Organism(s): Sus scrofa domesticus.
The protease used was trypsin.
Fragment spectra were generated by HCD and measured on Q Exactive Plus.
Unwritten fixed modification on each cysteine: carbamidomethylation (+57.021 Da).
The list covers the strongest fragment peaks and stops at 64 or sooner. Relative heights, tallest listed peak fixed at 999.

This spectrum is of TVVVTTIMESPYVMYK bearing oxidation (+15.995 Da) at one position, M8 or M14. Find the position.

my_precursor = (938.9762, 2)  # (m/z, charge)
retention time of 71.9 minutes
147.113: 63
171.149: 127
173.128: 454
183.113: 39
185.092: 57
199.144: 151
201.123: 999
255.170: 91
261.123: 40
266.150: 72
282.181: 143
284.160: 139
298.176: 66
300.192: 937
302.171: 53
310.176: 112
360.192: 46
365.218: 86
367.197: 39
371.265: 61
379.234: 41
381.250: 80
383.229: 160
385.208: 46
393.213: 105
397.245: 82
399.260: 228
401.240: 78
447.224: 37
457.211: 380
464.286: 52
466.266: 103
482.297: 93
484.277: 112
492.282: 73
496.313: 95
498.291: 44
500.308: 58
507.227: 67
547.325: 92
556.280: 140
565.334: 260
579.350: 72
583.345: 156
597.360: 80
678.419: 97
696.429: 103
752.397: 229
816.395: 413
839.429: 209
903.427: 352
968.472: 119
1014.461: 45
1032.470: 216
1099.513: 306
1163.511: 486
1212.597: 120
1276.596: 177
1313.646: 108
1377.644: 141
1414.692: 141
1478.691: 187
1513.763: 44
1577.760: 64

y3+ at 457.211, y6+ at 816.395 and y7+ at 903.427 can be explained by M14 but not by M8. Answer: M14 (TVVVTTIMESPYVM(+15.99)YK).

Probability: 99%
Fragment matches:
y1+	147.113
y2+	310.176
y3+	457.211
y4+	556.280
y6+	816.395
y7+	903.427
y8+	1032.470
y9+	1163.511
y10+	1276.596
y11+	1377.644
y12+	1478.691
y13+	1577.760
b2+	201.123
b3+	300.192
b4+	399.260
b5+	500.308
y3-CH4SO+	393.213
y4-CH4SO+	492.282
y6-CH4SO+	752.397
y7-CH4SO+	839.429
y8-CH4SO+	968.472
y8-H2O+	1014.461
y9-CH4SO+	1099.513
y10-CH4SO+	1212.597
y11-CH4SO+	1313.646
y12-CH4SO+	1414.692
y13-CH4SO+	1513.763
b2-H2O+	183.113
b3-H2O+	282.181
b4-H2O+	381.250
b5-H2O+	482.297
b6-H2O+	583.345
b7-H2O+	696.429
a2+	173.128
a4+	371.265
int VV-CO	171.149
int SP	185.092
int VV	199.144
int PY	261.123
int VTT-H2O	284.160
int VTT	302.171
int PYV	360.192
int VVTT	401.240
int TTIM	447.224
int PYVM(+15.99)	507.227